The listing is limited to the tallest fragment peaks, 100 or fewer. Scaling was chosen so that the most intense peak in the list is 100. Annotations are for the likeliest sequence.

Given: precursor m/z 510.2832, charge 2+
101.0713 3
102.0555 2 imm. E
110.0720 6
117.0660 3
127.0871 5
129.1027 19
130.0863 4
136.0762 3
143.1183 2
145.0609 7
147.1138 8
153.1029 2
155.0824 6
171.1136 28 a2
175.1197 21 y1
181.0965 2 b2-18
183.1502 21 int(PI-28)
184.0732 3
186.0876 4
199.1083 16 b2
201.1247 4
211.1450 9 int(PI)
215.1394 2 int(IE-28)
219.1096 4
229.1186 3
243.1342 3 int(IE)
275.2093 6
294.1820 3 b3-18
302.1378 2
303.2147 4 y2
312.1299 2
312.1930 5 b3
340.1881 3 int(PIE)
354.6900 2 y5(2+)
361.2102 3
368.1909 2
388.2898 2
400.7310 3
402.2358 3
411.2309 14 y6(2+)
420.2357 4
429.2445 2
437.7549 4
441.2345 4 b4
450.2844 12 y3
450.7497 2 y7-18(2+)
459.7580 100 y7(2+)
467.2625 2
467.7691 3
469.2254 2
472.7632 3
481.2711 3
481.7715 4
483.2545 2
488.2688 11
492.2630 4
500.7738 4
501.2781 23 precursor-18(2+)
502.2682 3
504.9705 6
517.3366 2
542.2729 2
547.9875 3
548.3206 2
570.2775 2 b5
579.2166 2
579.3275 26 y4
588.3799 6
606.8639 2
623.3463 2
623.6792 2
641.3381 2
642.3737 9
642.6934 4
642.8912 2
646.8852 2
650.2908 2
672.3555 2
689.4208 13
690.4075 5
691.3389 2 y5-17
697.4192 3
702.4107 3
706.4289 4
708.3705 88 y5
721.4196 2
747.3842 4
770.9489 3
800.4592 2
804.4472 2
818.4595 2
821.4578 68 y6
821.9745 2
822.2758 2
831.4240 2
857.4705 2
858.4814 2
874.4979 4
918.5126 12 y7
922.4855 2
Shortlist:
1. TPIEEFKR [very strong, 99%]
Modified residues: none
Mass error: +7.0 ppm
Intensity explained: 64%
Cleavages seen: 7 of 7
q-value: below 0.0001
Protein: DNA topoisomerase (ATP-hydrolyzing) (DEACI_2840, A0A8S0X065)
Residues: 748-755
Measured neutral mass: 1018.552 Da

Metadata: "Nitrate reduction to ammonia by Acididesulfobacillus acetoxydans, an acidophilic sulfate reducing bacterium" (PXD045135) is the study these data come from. The origin of the sample is Acididesulfobacillus acetoxydans. Sample details: strain: DSM 29876; material: cells; medium: anoxic basal medium with glycerol and yeast extract; time: mid-exponential phase; treatment: sulfate as electron acceptor (20 mM sulfate). Peptides were generated by digestion with trypsin. The peptide ions were fragmented by HCD; the mass spectrometer was Orbitrap Exploris 480.